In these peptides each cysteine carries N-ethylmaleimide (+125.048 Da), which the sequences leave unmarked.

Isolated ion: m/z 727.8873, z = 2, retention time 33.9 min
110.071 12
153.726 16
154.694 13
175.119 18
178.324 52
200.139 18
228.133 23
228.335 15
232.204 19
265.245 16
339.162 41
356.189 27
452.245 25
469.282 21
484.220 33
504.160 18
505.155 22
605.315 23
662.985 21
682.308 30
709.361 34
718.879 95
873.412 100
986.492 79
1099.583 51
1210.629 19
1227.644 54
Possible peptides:
* QVQIINQQEAQR 90%
Modified residues: none
Calculated monoisotopic mass: 1453.7637 Da
Error: -2.5 ppm
Bond coverage: 5 of 11
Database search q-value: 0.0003
Stretches of unproven order: Q1-V2, N6-Q11
Fragment ions: y7 at 873.412, prec-H2O++ at 718.879, y8 at 986.492, y10 at 1227.644, y9 at 1099.583, b3-NH3 at 339.162, b3 at 356.189, b4-NH3 at 452.245, y10-H2O++ at 605.315, b2 at 228.133, b4 at 469.282, y10-NH3 at 1210.629, y1 at 175.119, a2 at 200.139

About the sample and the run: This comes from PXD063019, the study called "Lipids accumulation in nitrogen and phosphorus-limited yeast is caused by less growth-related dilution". The study's record names Yarrowia lipolytica and Rhodotorula toruloides. The digest was prepared with trypsin. Precursor fragmentation: HCD.